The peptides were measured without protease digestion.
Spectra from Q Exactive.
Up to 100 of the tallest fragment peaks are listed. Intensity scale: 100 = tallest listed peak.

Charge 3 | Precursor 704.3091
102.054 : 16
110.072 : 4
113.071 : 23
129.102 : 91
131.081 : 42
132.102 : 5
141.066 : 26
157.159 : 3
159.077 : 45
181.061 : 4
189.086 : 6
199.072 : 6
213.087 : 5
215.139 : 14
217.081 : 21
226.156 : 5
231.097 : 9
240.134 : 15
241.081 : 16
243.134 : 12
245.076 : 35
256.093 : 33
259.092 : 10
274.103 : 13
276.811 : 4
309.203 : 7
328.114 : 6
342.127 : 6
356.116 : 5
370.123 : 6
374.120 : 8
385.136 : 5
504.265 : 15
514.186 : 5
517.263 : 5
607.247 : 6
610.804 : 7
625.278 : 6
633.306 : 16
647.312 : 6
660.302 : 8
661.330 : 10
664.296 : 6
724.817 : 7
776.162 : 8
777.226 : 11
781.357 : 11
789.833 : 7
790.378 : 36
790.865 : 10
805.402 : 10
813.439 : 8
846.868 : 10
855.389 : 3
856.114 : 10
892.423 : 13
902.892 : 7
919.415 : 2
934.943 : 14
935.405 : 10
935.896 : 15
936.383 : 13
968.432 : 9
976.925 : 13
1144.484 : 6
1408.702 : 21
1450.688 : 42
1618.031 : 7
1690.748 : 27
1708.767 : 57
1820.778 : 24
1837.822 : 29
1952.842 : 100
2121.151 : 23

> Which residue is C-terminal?
L/I, leucine or isoleucine.

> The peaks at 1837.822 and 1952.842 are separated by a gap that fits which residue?
That is a gap of 115.020, so it matches aspartate (D) (residue mass 115.027).

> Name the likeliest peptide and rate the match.
#1 GTDEEEETAKESTAEKDEL (confidence 0.99)

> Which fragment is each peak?
| m/z | ion |
|---|---|
| 132.102 | y_1 +L |
| 504.265 | y_4 +KDE |
| 633.306 | y_5 +E |
| 805.402 | y_7 +TA |
| 892.423 | y_8 +S |
| 610.804 | y_11++ +AKE |
| 661.330 | y_12++ +T |
| 1450.688 | y_13 +E |
| 790.378 | y_14++ +E |
| 1708.767 | y_15 +E |
| 1837.822 | y_16 +E |
| 919.415 | y_16++ |
| 1952.842 | y_17 +D |
| 976.925 | y_17++ |
| 159.077 | b_2 +GT |
| 274.103 | b_3 +D |
| 243.134 | y_2-H2O |
| 781.357 | y_14-H2O++ |
| 1690.748 | y_15-H2O |
| 1820.778 | y_16-NH3 |
| 141.066 | b_2-H2O |
| 256.093 | b_3-H2O |
| 385.136 | b_4-H2O |
| 514.186 | b_5-H2O |
| 131.081 | a_2 |
| 189.086 | internal ST |
| 199.072 | internal TD-H2O |
| 213.087 | internal ET-H2O |
| 217.081 | internal TD |
| 231.097 | internal ET |
| 241.081 | internal EE-H2O |
| 245.076 | internal DE |
| 259.092 | internal EE |
| 374.120 | internal DEE |
| 102.054 | imm(E) |

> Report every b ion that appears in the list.
b2 and b3.

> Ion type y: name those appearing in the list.
y1, y4, y5, y7, y8, y11, y12, y13, y14, y15, y16 and y17.